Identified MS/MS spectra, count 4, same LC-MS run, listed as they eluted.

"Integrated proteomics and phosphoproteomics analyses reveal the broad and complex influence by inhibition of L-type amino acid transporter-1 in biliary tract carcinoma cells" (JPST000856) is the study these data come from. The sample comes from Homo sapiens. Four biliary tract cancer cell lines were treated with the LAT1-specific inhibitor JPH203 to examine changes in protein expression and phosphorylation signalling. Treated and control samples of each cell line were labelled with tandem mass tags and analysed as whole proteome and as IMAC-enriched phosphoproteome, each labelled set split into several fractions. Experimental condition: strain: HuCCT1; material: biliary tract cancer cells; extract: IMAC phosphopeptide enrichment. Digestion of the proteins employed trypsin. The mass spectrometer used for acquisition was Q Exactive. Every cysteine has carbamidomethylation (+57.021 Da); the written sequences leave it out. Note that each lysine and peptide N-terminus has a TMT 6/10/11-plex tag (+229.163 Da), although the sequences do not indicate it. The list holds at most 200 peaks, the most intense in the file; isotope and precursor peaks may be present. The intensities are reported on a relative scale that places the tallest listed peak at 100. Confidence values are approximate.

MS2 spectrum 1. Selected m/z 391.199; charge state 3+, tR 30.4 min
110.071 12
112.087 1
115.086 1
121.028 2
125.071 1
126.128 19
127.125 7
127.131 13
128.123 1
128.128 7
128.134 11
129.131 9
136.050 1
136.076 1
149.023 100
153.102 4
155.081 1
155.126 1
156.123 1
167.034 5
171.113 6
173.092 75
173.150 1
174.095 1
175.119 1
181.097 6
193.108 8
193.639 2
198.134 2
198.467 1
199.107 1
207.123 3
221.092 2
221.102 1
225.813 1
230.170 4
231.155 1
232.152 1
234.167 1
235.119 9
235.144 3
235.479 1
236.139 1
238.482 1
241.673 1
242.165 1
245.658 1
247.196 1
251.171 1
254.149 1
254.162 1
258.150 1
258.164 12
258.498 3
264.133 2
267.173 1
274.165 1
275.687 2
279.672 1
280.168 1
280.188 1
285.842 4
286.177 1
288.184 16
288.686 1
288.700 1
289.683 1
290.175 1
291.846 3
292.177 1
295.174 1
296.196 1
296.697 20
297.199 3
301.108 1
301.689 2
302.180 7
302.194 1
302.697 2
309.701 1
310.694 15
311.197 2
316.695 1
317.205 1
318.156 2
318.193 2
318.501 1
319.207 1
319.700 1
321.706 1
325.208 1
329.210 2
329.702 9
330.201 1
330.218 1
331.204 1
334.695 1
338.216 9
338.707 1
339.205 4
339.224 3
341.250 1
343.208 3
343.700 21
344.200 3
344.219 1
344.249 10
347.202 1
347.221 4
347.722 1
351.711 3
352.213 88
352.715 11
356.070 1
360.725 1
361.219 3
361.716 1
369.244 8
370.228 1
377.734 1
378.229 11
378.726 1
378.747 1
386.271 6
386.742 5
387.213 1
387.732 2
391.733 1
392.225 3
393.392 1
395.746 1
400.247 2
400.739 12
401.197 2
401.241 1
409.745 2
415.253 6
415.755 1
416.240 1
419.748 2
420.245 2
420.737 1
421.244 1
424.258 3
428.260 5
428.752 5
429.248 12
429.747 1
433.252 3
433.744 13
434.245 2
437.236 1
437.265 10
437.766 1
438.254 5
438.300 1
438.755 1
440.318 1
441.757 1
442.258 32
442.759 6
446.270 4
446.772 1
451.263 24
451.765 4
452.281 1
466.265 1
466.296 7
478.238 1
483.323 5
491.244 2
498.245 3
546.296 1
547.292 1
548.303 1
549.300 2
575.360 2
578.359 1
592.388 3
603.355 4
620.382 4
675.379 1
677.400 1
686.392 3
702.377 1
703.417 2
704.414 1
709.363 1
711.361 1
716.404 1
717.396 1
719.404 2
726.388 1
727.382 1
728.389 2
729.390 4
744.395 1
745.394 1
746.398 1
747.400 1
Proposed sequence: RPHT[+79.9663]PTPG 0.95
Formula: C45[13C]4H80N14[15N]O16P
Residues whose order the peaks leave open: P5-T6, P7-G8
Matched peaks: [(110.07, "immonium H"), (112.09, "immonium R-NH3"), (126.13, "reporter"), (127.13, "reporter"), (127.13, "reporter"), (128.12, "reporter"), (128.13, "reporter"), (128.13, "reporter"), (129.13, "reporter"), (155.08, "y2-H2O"), (173.09, "y2"), (174.10, "y2 iso1"), (193.64, "b1++"), (230.17, "intact tag"), (242.17, "b2++"), (301.69, "b3-H2O++"), (302.18, "b3-NH3++"), (310.69, "b3++"), (311.20, "b3++ iso1"), (352.21, "b4-H3PO4++"), (352.72, "b4-H3PO4++ iso1"), (386.27, "b1"), (400.74, "b5-H3PO4++"), (401.20, "b4++"), (401.24, "b5-H3PO4++ iso1"), (451.26, "b6-H3PO4++"), (451.77, "b6-H3PO4++ iso1"), (466.30, "b2-NH3"), (483.32, "b2"), (491.24, "b6-H2O++"), (592.39, "a3"), (603.36, "b3-NH3"), (620.38, "b3"), (703.42, "b4-H3PO4"), (704.41, "b4-H3PO4 iso1")]

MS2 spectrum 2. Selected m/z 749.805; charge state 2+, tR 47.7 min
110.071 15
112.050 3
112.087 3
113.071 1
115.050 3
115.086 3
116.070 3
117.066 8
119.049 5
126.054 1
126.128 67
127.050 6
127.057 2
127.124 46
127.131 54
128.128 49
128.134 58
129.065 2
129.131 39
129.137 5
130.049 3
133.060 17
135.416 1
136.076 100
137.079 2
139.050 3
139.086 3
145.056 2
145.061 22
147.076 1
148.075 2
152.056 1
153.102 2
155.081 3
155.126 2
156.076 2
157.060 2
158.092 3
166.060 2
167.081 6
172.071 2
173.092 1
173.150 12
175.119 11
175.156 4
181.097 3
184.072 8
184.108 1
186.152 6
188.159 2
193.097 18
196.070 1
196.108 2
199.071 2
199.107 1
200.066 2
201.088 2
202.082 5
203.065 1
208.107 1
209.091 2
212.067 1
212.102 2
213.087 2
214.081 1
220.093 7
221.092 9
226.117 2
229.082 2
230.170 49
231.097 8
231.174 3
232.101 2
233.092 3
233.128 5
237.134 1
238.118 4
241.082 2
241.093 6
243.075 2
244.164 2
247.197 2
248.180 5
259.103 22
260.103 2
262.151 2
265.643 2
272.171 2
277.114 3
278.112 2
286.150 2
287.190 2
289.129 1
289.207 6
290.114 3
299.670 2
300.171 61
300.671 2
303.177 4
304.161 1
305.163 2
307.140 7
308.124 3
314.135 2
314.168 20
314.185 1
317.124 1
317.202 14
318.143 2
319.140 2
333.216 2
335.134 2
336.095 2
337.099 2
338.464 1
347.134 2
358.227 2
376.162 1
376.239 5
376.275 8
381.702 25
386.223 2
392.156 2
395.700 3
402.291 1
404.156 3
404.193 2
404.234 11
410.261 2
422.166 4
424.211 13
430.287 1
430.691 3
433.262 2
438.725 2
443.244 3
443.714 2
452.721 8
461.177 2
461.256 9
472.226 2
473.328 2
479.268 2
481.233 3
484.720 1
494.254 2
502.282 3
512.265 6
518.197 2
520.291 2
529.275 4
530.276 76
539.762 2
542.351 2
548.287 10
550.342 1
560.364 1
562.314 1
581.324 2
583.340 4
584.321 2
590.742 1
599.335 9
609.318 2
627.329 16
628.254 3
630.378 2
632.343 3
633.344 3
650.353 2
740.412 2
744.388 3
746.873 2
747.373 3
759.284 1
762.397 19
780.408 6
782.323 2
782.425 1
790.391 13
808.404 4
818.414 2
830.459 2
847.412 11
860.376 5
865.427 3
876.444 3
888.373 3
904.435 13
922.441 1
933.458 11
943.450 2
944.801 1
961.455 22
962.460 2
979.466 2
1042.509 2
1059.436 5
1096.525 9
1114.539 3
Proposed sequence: SSGS[+79.9663]PYGGGYGSGG 0.99
Formula: C57[13C]4H89N15[15N]O26P
Residues whose order the peaks leave open: P5-Y6
Matched peaks: [(115.05, "y2-H2O"), (117.07, "int(SG-CO)"), (126.13, "reporter"), (127.05, "int(SG-H2O)"), (127.12, "reporter"), (127.13, "reporter"), (128.13, "reporter"), (128.13, "reporter"), (129.13, "reporter"), (129.14, "reporter"), (133.06, "y2"), (136.08, "immonium Y"), (137.08, "immonium Y iso1"), (145.06, "int(SG)"), (172.07, "int(GGG)"), (193.10, "int(YG-CO)"), (202.08, "y3-H2O"), (220.09, "y3"), (221.09, "int(YG)"), (230.17, "intact tag"), (231.17, "intact tag iso1"), (259.10, "y4-H2O"), (277.11, "y4"), (278.11, "int(YGG)"), (289.21, "a1"), (290.11, "int(YGS-H2O)"), (308.12, "int(YGS)"), (317.20, "b1"), (318.14, "int(PYG)"), (335.13, "int(YGGG)"), (376.24, "a2"), (386.22, "b2-H2O"), (404.23, "b2"), (422.17, "y5-H2O"), (433.26, "a3"), (443.24, "b3-H2O"), (461.26, "b3"), (530.28, "b4-H3PO4"), (627.33, "b5-H3PO4"), (628.25, "b4"), (790.39, "b6-H3PO4"), (847.41, "b7-H3PO4"), (860.38, "a6"), (888.37, "b6"), (904.44, "b8-H3PO4"), (961.46, "b9-H3PO4"), (962.46, "b9-H3PO4 iso1"), (1059.44, "b9")]

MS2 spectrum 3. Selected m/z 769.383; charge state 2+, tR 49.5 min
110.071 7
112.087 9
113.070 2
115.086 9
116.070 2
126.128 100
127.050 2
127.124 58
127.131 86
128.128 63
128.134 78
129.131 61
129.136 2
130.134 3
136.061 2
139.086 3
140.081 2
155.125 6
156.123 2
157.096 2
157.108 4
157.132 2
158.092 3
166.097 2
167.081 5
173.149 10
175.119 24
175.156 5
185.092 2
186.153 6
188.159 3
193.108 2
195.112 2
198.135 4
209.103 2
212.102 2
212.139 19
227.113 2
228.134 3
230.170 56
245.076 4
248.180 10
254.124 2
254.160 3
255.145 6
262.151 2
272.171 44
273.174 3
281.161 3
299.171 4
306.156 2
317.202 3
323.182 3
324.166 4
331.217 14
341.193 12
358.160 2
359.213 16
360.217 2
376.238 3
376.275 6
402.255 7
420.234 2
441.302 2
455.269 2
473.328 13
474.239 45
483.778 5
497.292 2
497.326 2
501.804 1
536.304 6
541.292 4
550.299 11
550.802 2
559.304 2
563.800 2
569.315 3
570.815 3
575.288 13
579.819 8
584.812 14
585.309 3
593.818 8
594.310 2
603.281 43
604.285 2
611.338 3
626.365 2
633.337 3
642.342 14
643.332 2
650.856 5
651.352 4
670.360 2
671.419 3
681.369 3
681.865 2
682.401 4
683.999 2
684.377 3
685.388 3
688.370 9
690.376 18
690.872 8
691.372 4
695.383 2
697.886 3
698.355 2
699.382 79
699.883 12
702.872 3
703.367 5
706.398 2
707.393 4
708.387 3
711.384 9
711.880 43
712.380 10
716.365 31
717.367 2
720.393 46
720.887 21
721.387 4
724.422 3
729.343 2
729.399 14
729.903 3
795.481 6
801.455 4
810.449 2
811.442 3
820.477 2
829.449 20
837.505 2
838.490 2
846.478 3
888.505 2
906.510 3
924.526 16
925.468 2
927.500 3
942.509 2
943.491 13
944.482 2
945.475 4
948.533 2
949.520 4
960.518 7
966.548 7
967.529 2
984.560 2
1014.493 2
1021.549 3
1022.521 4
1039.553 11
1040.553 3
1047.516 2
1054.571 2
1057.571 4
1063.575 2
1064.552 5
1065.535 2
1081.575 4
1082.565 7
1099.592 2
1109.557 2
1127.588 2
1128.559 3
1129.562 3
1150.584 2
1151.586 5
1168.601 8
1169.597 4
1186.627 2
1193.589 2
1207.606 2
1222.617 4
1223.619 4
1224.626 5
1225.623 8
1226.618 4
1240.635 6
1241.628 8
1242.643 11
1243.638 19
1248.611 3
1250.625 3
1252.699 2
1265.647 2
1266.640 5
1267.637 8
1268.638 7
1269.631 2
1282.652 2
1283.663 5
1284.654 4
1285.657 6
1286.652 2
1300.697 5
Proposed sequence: EDEILNRS[+79.9663]PR 0.99
Formula: C58[13C]4H106N18[15N]O24P
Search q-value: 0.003
Residues whose order the peaks leave open: none
Matched peaks: [(112.09, "immonium R-NH3"), (126.13, "reporter"), (127.12, "reporter"), (127.13, "reporter"), (128.13, "reporter"), (128.13, "reporter"), (129.13, "reporter"), (129.14, "reporter"), (130.13, "reporter"), (157.11, "y1-H2O"), (158.09, "y1-NH3"), (175.12, "y1"), (230.17, "intact tag"), (254.16, "y2-H2O"), (255.15, "y2-NH3"), (272.17, "y2"), (273.17, "y2 iso1"), (331.22, "a1"), (341.19, "y3-H3PO4"), (358.16, "int(DEI)"), (359.21, "b1"), (360.22, "b1 iso1"), (474.24, "b2"), (483.78, "y8-H3PO4++"), (497.29, "y4-H3PO4"), (541.29, "b7-H2O++"), (550.30, "b7++"), (550.80, "b7++ iso1"), (575.29, "a3"), (584.81, "b8-H3PO4++"), (585.31, "b8-H3PO4++ iso1"), (603.28, "b3"), (604.29, "b3 iso1"), (611.34, "y5-H3PO4"), (633.34, "b9-H3PO4++"), (688.37, "a4"), (698.36, "b4-H2O"), (716.37, "b4"), (717.37, "b4 iso1"), (720.39, "parent-H3PO4++"), (724.42, "y6-H3PO4"), (801.46, "a5"), (811.44, "b5-H2O"), (829.45, "b5"), (837.51, "y7-H3PO4"), (943.49, "b6"), (966.55, "y8-H3PO4"), (1081.58, "b7-H2O"), (1082.57, "b7-NH3"), (1099.59, "b7")]

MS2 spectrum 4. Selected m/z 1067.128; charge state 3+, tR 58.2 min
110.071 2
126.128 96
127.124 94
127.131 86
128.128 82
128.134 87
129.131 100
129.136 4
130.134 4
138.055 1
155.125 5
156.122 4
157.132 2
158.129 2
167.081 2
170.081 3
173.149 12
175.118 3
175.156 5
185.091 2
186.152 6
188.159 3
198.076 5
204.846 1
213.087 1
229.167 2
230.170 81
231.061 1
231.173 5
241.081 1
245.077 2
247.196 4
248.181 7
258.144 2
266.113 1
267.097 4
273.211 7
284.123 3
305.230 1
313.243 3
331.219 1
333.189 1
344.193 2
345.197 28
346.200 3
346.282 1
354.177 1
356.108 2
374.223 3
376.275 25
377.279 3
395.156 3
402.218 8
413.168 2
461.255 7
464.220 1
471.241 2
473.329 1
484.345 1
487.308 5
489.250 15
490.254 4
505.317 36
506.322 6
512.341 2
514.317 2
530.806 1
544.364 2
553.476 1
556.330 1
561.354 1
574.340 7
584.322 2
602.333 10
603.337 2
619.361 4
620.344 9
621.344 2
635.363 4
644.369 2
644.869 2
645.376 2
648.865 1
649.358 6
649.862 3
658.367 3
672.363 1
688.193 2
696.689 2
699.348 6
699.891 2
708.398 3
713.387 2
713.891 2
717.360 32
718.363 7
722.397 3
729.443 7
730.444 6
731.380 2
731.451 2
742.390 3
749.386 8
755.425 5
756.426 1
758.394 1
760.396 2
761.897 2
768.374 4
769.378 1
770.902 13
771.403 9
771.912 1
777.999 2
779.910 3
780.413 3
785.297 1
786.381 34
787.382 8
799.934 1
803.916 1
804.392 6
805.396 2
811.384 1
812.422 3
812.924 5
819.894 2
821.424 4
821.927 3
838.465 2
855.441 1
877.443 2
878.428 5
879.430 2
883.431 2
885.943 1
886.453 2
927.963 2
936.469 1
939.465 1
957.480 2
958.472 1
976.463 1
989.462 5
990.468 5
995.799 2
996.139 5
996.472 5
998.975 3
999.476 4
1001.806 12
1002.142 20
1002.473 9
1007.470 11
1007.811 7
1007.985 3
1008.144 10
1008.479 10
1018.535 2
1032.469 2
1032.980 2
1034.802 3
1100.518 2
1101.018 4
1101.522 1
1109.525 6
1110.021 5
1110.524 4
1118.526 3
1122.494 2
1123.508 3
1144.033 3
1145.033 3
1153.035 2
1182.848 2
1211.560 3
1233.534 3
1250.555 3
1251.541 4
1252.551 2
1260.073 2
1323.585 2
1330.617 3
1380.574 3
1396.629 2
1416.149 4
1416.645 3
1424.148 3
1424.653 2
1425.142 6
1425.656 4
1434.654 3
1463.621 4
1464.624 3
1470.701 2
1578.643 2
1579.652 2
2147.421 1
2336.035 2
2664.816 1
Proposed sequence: N[+0.9840]GS[+79.9663]LDS[+79.9663]PGKQDTEEDEEEDEK 0.90
Formula: C116[13C]12H204N27[15N]3O60P2
Residues whose order the peaks leave open: S3-S6, P7-T12
Matched peaks: [(126.13, "reporter"), (127.12, "reporter"), (127.13, "reporter"), (128.13, "reporter"), (128.13, "reporter"), (129.13, "reporter"), (129.14, "reporter"), (130.13, "reporter"), (230.17, "intact tag"), (231.17, "intact tag iso1"), (345.20, "b1"), (346.20, "b1 iso1"), (374.22, "a2"), (376.28, "y1"), (377.28, "y1 iso1"), (402.22, "b2"), (471.24, "b3-H3PO4"), (487.31, "y2-H2O"), (505.32, "y2"), (506.32, "y2 iso1"), (512.34, "int(PGK)"), (584.32, "b4-H3PO4"), (602.33, "y3-H2O"), (603.34, "y3-H2O iso1"), (620.34, "y3"), (621.34, "y3 iso1"), (658.37, "int(GKQD)"), (699.35, "b5-H3PO4"), (731.38, "y4-H2O"), (749.39, "y4"), (755.43, "int(PGKQD)"), (756.43, "int(PGKQD) iso1"), (878.43, "y5"), (879.43, "y5 iso1"), (989.46, "y6-H2O"), (990.47, "y6-H2O iso1"), (1007.47, "y6"), (1109.53, "y15-H2O++"), (1110.02, "y15-H2O++ iso1"), (1110.52, "y15-H2O++ iso2"), (1118.53, "y15++"), (1122.49, "y7"), (1153.04, "y16-H3PO4++"), (1233.53, "y8-H2O"), (1251.54, "y8"), (1252.55, "y8 iso1"), (1380.57, "y9"), (1463.62, "y10-H2O"), (1464.62, "y10-H2O iso1"), (1578.64, "y11-H2O"), (1579.65, "y11-H2O iso1")]